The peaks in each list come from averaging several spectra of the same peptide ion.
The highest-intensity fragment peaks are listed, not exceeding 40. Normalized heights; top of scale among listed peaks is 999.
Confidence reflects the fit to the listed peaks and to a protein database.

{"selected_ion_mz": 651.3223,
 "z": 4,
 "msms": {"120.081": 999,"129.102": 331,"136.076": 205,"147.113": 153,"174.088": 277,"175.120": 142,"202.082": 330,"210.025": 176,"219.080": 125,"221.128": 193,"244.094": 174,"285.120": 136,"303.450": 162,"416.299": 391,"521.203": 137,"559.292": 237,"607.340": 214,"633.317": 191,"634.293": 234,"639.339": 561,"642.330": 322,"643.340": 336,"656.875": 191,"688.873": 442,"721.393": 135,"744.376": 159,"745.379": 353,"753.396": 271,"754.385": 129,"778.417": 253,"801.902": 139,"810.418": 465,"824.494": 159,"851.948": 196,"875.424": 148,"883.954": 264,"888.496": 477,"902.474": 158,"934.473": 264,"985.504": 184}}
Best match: NSTAM[+15.9949]LTTFNEVNM[+15.9949]KPIM[+15.9949]DLRK
Chance of being right: 0.99
Mods: oxidation on M5, oxidation on M14 and oxidation on M18
Formula: C109H184N30O37S3
Residues whose order the peaks leave open: N1-S2, T3-M5, N13-K15, P16-D19, L20-R21
Ions assigned:
immonium F	120.081
y1-H2O+	129.102
y1+	147.113
a2+	174.088
b2+	202.082
internal AM[+15.9949]	219.080
internal NE	244.094
b3-H2O+	285.120
y3+	416.299
b5+	521.203
y10-CH4SO++	607.340
b6+	634.293
y10++	639.339
y11-CH4SO++	656.875
y11++	688.873
y12-CH4SO++	721.393
y12++	753.396
y13-CH4SO++	778.417
y13-NH3++	801.902
y13++	810.418
y7-CH4SO+	824.494
y14-CH4SO++	851.948
y14++	883.954
y7+	888.496
y15-CH4SO++	902.474
y15++	934.473

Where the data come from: Species of origin: Escherichia coli. Ions fragmented via HCD.